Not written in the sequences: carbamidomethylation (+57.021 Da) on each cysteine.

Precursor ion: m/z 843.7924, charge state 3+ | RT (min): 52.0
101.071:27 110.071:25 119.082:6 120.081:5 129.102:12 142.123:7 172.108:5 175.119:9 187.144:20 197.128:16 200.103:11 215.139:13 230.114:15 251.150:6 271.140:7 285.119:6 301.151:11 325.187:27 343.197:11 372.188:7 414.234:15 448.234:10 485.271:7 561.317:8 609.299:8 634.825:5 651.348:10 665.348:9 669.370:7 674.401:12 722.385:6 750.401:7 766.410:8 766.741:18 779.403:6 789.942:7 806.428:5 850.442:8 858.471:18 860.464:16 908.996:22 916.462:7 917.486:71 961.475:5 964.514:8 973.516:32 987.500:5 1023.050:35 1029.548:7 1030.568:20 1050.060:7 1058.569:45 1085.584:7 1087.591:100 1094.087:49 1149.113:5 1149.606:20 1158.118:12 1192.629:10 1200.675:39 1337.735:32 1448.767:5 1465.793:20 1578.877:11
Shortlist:
1. LTQAAVETHLQHLGIGGELIMAAR | high, 99%
Elemental formula: C110H185N33O33S
Theoretical neutral mass: 2528.3533 Da
Share of listed intensity explained: 87%
Backbone bonds with an ion: 19 of 23
Protein: Atypical kinase COQ8A, mitochondrial (COQ8A, Q8NI60)
Taxon: Homo sapiens
Neutral mass: 2528.355 Da
Order not shown by the fragments: L1-T2, G17-E18, M21-A23
Peaks accounted for: {"101.071": "imm. Q", "110.071": "imm. H", "172.108": "int(QA-CO)", "175.119": "y(1)+", "187.144": "a(2)+", "197.128": "b(2)-H2O+", "200.103": "int(QA)", "215.139": "b(2)+", "230.114": "int(TQ)", "251.150": "int(HL)", "271.140": "int(QAA)", "301.151": "int(TQA)", "325.187": "b(3)-H2O+", "343.197": "b(3)+", "372.188": "int(TQAA)", "414.234": "b(4)+", "448.234": "y(4)+", "485.271": "b(5)+", "561.317": "y(5)+", "665.348": "b(12)++", "669.370": "y(13)++", "674.401": "y(6)+", "750.401": "b(14)++", "789.942": "y(15)++", "858.471": "y(16)++", "860.464": "y(8)+", "908.996": "y(17)++", "917.486": "y(9)+", "964.514": "y(18)-H2O++", "973.516": "y(18)++", "1023.050": "y(19)++", "1030.568": "y(10)+", "1050.060": "y(20)-NH3++", "1058.569": "y(20)++", "1085.584": "y(21)-NH3++", "1087.591": "y(11)+", "1094.087": "y(21)++", "1149.113": "y(22)-H2O++", "1149.606": "y(22)-NH3++", "1158.118": "y(22)++", "1192.629": "b(11)+", "1200.675": "y(12)+", "1337.735": "y(13)+", "1448.767": "y(14)-NH3+", "1465.793": "y(14)+", "1578.877": "y(15)+"}

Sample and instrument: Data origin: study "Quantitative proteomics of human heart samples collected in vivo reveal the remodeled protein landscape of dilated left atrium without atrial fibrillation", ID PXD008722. Taxon: Homo sapiens. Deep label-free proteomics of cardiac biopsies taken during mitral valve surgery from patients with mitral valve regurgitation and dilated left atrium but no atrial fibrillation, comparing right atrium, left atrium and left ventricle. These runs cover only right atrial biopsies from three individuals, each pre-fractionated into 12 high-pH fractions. Sample details: material: right atrium biopsy; clinical group: mitral valve regurgitation; fraction: 5. Proteolysis: trypsin. The measurements used Q Exactive as the mass spectrometer and HCD for fragmentation.